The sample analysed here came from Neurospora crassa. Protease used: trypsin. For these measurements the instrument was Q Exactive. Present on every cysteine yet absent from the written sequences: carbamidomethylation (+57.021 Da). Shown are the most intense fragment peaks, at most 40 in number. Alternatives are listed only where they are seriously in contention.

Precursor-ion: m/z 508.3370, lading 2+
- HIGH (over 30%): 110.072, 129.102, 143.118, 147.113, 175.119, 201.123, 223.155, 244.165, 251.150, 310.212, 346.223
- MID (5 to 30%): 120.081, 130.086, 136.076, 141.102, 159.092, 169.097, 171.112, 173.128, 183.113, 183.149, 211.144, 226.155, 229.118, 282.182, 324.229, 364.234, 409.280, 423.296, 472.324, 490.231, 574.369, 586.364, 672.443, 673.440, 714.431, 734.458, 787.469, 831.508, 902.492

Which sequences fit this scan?
HLLPLVVPK - 99%

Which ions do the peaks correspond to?
110.072 imm(H)
129.102 y1-18
130.086 y1-17
147.113 y1
183.149 int(LP-28)
211.144 int(LP)
223.155 a2
226.155 y2-18
244.165 y2
251.150 b2
310.212 int(PLV)
324.229 int(LLP)
346.223 b3-18
364.234 b3
409.280 int(PLVV)
423.296 int(LPLV)
574.369 b5
673.440 b6

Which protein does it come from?
Small ribosomal subunit protein bS18m (rsm18, Q1K8E0), residues 232 to 240.

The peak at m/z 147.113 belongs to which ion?
The peak at m/z 147.113 belongs to y1, i.e. the last residue (K), charge 1+.

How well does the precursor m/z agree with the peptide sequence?
Against the calculated m/z of 508.3368, the error is +0.5 ppm.

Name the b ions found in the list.
b2, b3, b5 and b6.